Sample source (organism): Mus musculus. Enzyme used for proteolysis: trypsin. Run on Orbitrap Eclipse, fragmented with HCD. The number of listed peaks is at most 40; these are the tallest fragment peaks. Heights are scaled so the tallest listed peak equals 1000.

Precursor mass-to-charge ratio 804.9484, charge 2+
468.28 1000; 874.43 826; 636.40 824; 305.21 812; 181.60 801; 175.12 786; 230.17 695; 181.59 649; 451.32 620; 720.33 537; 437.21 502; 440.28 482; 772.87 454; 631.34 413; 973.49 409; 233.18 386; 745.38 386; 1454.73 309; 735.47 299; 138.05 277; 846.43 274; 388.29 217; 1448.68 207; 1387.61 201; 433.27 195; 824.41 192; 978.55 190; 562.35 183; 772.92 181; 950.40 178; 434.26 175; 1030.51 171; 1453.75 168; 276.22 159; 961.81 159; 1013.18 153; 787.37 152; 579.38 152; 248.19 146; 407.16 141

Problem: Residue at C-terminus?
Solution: Lysine, K.

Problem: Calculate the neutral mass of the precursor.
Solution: It is 1607.882 Da, since (m/z − 1.00728) × 2 gives that value.

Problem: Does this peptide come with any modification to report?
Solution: Yes, this peptide carries a TMTpro tag on the N-terminus and a TMTpro tag on K8.

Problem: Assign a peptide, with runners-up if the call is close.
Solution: [+304.2071]-YYNEVGQK[+304.2071] 0.99

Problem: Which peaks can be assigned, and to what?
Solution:
tag ion	305.21
int. YNE	407.16
a1	440.28
y1	451.32
b1	468.28
y2-17	562.35
y2	579.38
b2	631.34
y3	636.40
y4	735.47
b3	745.38
a4	846.43
b4	874.43
b5	973.49
y6	978.55
b6	1030.51